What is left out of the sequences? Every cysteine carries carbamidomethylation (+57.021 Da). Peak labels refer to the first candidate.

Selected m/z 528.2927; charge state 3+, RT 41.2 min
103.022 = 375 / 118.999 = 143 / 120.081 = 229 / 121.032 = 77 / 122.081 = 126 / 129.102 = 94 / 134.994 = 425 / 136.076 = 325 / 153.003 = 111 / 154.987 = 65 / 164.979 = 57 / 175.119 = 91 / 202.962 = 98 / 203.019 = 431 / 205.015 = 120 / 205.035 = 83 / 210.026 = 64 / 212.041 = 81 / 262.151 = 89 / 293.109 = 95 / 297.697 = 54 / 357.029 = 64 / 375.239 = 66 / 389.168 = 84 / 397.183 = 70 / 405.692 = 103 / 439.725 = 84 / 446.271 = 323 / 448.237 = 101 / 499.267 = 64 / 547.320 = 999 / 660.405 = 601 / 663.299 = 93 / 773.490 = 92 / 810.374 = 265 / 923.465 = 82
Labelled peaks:
120.081 → imm F
136.076 → imm Y
175.119 → y1
262.151 → y2
293.109 → b2
375.239 → y3
397.183 → b6-NH3^2+
405.692 → b6^2+
446.271 → y4
547.320 → y5
660.405 → y6
773.490 → y7
810.374 → b6
923.465 → b7
Best match: YEKFNQILTALSR
Certainty: very strong, 99%
PTMs: none
Elemental formula: C72H115N19O21
Precursor mass error: +3.0 ppm
Explained intensity: 54%
Source protein: Breast cancer anti-estrogen resistance protein 3 (BCAR3, O75815)
Stretches of unproven order: Y1-E2, K3-Q6

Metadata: The sample derives from Homo sapiens. Recorded for this sample: strain: HUVEC; material: endothelial cell lysate immunoprecipitate; genotype: wild-type p130Cas overexpression; treatment: untreated; time: 0 min; extract: p130Cas IP; method: nanoLC-MS/MS Q Exactive, label-free DDA. Proteolysis: trypsin. Fragmentation technique: HCD.